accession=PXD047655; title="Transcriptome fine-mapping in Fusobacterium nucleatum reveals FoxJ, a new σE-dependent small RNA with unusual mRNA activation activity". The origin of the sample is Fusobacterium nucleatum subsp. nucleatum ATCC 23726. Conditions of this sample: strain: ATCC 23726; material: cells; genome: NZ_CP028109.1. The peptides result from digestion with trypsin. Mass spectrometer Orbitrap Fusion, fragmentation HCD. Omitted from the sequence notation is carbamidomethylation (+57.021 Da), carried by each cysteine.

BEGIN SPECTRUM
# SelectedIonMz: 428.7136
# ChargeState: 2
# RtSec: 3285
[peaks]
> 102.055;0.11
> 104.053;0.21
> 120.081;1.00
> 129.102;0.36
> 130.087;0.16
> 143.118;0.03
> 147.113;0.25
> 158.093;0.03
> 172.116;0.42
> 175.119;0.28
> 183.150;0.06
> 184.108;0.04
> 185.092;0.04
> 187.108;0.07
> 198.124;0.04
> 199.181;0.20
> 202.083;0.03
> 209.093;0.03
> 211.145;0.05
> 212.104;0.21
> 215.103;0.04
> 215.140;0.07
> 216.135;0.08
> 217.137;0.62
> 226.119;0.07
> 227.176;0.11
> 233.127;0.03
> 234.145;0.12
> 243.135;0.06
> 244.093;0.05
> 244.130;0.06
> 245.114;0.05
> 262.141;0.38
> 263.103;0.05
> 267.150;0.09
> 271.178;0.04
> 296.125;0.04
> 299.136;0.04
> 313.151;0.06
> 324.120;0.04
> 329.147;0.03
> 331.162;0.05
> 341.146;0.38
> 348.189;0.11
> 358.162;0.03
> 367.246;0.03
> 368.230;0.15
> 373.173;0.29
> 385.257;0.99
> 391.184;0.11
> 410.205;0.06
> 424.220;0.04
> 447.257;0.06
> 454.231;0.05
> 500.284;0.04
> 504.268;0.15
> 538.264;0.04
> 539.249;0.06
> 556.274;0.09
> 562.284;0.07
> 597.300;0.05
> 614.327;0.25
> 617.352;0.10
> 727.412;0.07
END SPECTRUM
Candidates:
#1 FFDVNSK (firm, 99%)
Elemental formula: C40H57N9O12 | Protein: Uncharacterized protein (HMPREF0397_1492, D5RE57) | Organism: Fusobacterium nucleatum
Peaks accounted for:
ion	m/z
y1	147.113
y2	234.145
y3	348.189
y4	447.257
y5	562.284
y1-H2O	129.102
y1-NH3	130.087
y2-H2O	216.135
y3-NH3	331.162
a2	267.150
int. DVN	329.147
imm. F	120.081
Likely also present: KSPNEILLEDK (3+, m/z 429.24): y2 262.141, y3 391.184, y4 504.268, b5 556.274, y5 617.352